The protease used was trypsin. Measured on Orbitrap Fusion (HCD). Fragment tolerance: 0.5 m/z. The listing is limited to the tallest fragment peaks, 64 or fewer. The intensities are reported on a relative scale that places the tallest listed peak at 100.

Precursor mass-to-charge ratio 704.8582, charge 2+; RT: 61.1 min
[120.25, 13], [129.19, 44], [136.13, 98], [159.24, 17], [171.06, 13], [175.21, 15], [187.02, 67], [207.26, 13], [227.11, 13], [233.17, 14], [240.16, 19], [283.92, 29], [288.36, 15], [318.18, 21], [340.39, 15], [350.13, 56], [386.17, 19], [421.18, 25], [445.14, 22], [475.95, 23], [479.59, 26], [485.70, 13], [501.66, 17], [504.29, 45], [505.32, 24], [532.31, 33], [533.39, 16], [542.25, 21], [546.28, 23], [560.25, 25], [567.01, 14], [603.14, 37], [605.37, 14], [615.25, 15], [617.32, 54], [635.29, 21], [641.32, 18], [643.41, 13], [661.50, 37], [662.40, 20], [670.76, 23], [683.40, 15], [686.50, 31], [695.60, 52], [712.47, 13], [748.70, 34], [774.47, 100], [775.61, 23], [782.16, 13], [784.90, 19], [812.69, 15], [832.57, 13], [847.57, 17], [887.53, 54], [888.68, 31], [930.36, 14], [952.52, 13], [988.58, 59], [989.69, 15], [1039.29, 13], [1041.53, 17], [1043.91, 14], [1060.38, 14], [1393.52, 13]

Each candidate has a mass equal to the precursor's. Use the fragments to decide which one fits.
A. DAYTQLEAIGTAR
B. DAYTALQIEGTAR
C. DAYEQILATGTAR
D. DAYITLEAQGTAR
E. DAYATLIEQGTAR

Pick E, DAYATLIEQGTAR. Matched b and y ions stand at 4 for A, 8 for B, 7 for C, 5 for D and 11 for E.

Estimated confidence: 0.99
Identified fragments: 136.13 = imm Y; 159.24 = a2; 175.21 = y1; 187.02 = b2; 350.13 = b3; 386.17 = y4-H2O; 421.18 = b4; 504.29 = b5-H2O; 532.31 = y5; 617.32 = b6-H2O; 635.29 = b6; 661.50 = y6; 662.40 = y6 13C; 695.60 = precursor-H2O++; 774.47 = y7; 775.61 = y7 13C; 887.53 = y8; 888.68 = y8 13C; 988.58 = y9; 989.69 = y9 13C